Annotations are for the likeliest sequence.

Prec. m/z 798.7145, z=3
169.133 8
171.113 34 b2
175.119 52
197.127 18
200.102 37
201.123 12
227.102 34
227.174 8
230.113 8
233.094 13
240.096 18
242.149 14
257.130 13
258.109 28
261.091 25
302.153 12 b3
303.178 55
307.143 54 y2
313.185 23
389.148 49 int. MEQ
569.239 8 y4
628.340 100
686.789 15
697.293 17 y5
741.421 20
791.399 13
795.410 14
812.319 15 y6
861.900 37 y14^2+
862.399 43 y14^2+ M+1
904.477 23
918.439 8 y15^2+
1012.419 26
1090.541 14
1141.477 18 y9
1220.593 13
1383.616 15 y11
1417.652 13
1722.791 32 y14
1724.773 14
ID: AVMEQIPEINKESLDQFDC[Carbamidomethyl]K (99%)
Mods: carbamidomethylation on C19
Elemental formula: C102H164N26O36S2
Calculated mass: 2393.1243 Da
Precursor mass error: -1.1 ppm
Cleavages seen: 10 of 19
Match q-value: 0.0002
Source protein: Exportin-5 (Xpo5, Q924C1)
Position in protein: 1113-1132
Order taken from the database: A1-V2, E4-Q5, P7-I9, N10-K11, E12-L14, F17-D18, C19-K20

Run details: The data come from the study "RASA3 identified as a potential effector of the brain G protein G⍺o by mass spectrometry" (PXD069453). Taxon: Mus musculus. Recorded for this sample: material: whole brain lysate immunoprecipitate; treatment: anti-Gαo IP, GDP; dose: 100 µM nucleotide; extract: gel plug in-gel tryptic digest. Digested with trypsin. Source instrument: Q Exactive Plus.